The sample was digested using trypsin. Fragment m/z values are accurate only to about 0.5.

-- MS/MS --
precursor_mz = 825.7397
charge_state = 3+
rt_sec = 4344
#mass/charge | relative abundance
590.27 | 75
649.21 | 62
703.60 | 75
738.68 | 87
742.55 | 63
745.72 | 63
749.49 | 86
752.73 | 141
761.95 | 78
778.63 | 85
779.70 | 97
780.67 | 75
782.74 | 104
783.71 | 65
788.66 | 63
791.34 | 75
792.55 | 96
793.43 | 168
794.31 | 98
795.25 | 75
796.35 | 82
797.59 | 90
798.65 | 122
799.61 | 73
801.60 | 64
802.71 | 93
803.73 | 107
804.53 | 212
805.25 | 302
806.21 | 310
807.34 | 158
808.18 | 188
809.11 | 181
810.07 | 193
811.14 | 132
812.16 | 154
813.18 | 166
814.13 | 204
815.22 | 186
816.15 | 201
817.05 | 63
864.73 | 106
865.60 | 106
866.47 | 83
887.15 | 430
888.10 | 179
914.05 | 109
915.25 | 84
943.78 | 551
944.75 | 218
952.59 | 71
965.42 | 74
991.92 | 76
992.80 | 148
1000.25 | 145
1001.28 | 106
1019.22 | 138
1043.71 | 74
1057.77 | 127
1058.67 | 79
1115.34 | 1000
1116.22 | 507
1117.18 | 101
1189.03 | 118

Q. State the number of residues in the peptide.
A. Residue count: 20.

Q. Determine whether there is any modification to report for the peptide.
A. Yes. Present: oxidation on M2.

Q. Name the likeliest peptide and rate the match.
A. VM[Oxidation]DDILYLNDVFKDEPYIEK 0.99

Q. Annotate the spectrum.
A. b5 (590.27); y5 (649.21); y13(2+) (805.25); y14(2+) (887.15); b15(2+) (914.05); y15(2+) (943.78); y16(2+) (1000.25); y17(2+) (1057.77); y18(2+) (1115.34)